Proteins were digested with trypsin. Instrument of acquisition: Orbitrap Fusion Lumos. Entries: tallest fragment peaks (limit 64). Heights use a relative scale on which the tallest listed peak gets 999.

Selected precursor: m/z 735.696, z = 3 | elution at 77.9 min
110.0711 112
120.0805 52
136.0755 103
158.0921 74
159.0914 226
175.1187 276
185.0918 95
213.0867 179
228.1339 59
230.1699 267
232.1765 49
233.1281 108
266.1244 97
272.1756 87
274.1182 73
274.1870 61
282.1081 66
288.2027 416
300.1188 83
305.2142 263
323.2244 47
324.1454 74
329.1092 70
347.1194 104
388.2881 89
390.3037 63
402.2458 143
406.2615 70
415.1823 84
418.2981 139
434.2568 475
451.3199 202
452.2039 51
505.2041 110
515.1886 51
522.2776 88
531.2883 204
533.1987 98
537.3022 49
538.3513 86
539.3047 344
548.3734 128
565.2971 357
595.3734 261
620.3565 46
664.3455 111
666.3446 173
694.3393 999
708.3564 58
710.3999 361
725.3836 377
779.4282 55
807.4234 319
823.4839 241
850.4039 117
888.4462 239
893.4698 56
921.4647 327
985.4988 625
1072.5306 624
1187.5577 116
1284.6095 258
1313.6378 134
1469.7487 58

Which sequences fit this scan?
(tmtpro)-EMELNPDSPYWHQVR
Reliability: very strong

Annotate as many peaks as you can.
- imm. H, 110.0711
- imm. Y, 136.0755
- y1-NH3+, 158.0921
- imm. W, 159.0914
- y1+, 175.1187
- internal-SP, 185.0918
- internal-PD, 213.0867
- internal-LN, 228.1339
- internal-HQ, 266.1244
- y2+, 274.1870
- internal-PDS-H2O, 282.1081
- internal-PDS, 300.1188
- cleaved tag, 305.2142
- internal-WH, 324.1454
- y3+, 402.2458
- a1+, 406.2615
- b1+, 434.2568
- internal-WHQ, 452.2039
- y4-NH3+, 522.2776
- a2+, 537.3022
- y4+, 539.3047
- b2+, 565.2971
- a3+, 666.3446
- b3+, 694.3393
- y5-NH3+, 708.3564
- y5+, 725.3836
- a4+, 779.4282
- b4+, 807.4234
- y6+, 888.4462
- a5+, 893.4698
- b5+, 921.4647
- y7+, 985.4988
- y8+, 1072.5306
- y9+, 1187.5577
- y10+, 1284.6095